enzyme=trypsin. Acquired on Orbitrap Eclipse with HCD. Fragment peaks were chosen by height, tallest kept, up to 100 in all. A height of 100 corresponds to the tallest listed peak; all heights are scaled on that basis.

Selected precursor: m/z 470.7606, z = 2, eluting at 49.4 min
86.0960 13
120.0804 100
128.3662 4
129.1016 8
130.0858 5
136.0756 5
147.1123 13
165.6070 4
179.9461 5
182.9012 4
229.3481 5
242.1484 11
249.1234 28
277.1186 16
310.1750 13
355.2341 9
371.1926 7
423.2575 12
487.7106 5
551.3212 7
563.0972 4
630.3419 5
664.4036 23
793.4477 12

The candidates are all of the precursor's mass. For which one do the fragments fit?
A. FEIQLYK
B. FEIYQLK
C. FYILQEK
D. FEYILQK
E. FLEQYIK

Select A (FEIQLYK). The counts of b and y ions that match are 7 for A, 5 for B, 2 for C, 4 for D and 4 for E.

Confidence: good
Runners-up: FELQLYK [speculative]
Ion assignments (top candidate): 120.08 = Imm-F; 249.12 = a2; 664.40 = y5; 277.12 = b2; 147.11 = y1; 86.10 = Imm-L/I; 310.18 = y2; 793.45 = y6; 423.26 = y3; 242.15 = internal IQ; 355.23 = internal IQL; 129.10 = y1-H2O; 371.19 = internal EIQ; 551.32 = y4; 136.08 = Imm-Y; 130.09 = y1-NH3